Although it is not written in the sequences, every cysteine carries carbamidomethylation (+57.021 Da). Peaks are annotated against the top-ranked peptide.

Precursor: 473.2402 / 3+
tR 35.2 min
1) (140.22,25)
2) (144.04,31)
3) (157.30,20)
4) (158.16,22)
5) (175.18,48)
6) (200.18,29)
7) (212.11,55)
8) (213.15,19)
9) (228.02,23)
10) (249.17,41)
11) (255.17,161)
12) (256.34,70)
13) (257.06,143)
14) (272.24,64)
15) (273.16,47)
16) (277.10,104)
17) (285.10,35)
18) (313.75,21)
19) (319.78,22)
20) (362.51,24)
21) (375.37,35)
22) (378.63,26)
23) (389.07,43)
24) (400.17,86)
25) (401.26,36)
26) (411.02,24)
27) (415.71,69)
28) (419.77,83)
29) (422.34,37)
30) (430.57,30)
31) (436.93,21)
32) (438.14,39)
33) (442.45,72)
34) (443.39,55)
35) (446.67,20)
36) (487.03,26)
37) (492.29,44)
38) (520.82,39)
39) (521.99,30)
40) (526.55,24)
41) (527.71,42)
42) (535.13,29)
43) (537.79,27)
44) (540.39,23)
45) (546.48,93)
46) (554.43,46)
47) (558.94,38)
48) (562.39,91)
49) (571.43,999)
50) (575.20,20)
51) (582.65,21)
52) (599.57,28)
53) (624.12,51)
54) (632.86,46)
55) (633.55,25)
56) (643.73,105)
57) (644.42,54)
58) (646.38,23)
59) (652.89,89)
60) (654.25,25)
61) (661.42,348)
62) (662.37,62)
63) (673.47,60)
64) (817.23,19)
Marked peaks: y1 175.18, a2 249.17, y2-NH3 255.17, y4++ 257.06, y2 272.24, b2 277.10, y3 400.17, y7++ 442.45, b4 535.13, y9-H2O++ 562.39, y9++ 571.43
Plausible peptides:
  EM(+15.99)EEQIEIKPR [0.99]
PTMs: oxidation on M2
Chemical formula: C59H100N16O22S
Matched intensity: 44%
Observed mass: 1416.699 Da
Order not fixed by the main ion series: E1-M2, Q5-E7

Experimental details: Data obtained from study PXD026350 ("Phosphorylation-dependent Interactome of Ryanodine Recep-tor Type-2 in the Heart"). The material is from Mus musculus. The sample: material: heart ventricle lysate. Protease for the digest: trypsin. Which instrument and fragmentation? LTQ Orbitrap Discovery and CID. Fragment masses are of low resolution, good to about 0.5 m/z.